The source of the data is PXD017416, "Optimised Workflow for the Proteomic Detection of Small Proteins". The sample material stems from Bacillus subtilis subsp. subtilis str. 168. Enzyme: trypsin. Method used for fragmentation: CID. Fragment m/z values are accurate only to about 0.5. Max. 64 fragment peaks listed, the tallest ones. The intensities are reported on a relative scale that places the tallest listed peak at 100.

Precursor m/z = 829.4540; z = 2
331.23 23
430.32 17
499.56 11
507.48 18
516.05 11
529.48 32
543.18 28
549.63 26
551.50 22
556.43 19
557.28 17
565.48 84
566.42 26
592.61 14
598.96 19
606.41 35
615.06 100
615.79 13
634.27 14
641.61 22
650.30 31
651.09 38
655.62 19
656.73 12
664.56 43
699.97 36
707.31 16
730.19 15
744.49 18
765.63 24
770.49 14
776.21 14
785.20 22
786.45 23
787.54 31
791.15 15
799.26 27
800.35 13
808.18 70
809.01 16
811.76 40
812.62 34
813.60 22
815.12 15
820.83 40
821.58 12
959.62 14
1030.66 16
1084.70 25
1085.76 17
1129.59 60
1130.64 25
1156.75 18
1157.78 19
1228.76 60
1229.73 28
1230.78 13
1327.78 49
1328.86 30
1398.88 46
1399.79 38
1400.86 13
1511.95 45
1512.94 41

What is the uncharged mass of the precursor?
The value is 1656.893 Da, the product of (m/z − 1.00728) and 2.

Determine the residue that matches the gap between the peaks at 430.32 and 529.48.
The residue matching the gap of 99.16 is valine (V), residue mass 99.07.

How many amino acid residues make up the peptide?
Peptide length = 15 residues.

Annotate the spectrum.
615.06 (b11++) | 565.48 (b10++) | 1129.59 (b10) | 1228.76 (b11) | 1327.78 (b12) | 1398.88 (b13) | 1511.95 (b14) | 664.56 (b12++) | 1512.94 (b14 iso1) | 820.83 (precursor-H2O++) | 1399.79 (b13 iso1) | 699.97 (b13++) | 529.48 (y5) | 1328.86 (b12 iso1) | 543.18 (y10++) | 1229.73 (b11 iso1) | 1130.64 (b10 iso1) | 1084.70 (y10) | 331.23 (y3) | 556.43 (b5-H2O) | 430.32 (y4) | 1085.76 (y10 iso1) | 1030.66 (b9) | 707.31 (y13++) | 959.62 (b8) | 516.05 (b9++)

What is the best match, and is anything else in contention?
1) MNVNDRTQAVVVAIK (0.99)

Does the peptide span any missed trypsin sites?
n = 1; after R6.

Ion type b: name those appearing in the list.
b8, b9, b10, b11, b12, b13 and b14.

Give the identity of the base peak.
The peak at m/z 615.06 belongs to b11++, i.e. the first 11 residues (MNVNDRTQAVV), charge 2+.

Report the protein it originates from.
Transcriptional regulatory protein DegU (degU, P13800), residues 208 to 222.